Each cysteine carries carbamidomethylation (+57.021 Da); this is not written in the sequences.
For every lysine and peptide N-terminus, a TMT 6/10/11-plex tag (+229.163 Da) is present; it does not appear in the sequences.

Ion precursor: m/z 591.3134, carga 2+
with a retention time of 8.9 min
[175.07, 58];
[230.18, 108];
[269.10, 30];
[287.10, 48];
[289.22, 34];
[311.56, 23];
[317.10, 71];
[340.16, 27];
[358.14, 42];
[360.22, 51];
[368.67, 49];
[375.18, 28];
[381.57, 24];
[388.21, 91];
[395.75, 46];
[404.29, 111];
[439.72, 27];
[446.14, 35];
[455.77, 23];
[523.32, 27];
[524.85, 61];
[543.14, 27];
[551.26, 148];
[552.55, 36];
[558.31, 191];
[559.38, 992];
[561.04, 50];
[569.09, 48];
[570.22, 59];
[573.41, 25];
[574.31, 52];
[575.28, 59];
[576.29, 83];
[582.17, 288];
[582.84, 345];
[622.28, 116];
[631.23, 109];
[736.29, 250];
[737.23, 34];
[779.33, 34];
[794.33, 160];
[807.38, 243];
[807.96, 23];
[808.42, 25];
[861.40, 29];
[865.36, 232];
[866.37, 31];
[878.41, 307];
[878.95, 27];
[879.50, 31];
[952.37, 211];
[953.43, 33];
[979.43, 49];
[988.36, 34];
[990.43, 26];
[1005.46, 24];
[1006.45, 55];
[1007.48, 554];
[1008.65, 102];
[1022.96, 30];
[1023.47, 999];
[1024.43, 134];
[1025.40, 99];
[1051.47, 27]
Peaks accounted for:
1007.48	b8+
878.41	b7+
582.17	parent-H2O++
736.29	b5+
807.38	b6+
865.36	y8+
794.33	y7+
551.26	b3+
622.28	b4+
631.23	y6+
1008.65	b8+ isotope
388.21	b2+
317.10	b1+
175.07	y1+
360.22	a2+
979.43	a8+
287.10	y2-NH3+
358.14	y3-NH3+
446.14	y4+
779.33	a6+
289.22	a1+
737.23	b5+ isotope
866.37	y8+ isotope
861.40	b7-NH3+
375.18	y3+
523.32	a3+
543.14	y5-NH3+
990.43	b8-NH3+
What it could be:
  SAYANAAER (prob. 99%)
Modifications: only the fixed ones; Elemental formula: C47[13C]4H81N14[15N]O17; Theoretical neutral mass: 1180.6039 Da; Precursor error: +7.0 ppm; Explained intensity: 43%; Cleavages seen: 8 of 8; Source protein: Serine/threonine kinase YeaG (yeaG, P0ACY5); Organism: Escherichia coli; Observed mass: 1180.612 Da

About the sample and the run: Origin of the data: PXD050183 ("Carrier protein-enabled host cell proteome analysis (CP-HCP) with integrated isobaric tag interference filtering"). organism=Escherichia coli. Conditions of this sample: strain: DH5-alpha; material: cell lysate digest; medium: LB broth. The sample was digested using trypsin. Tandem mass spectra were obtained on Orbitrap Fusion by means of CID fragmentation. Expect fragment mass errors of up to 0.5 m/z.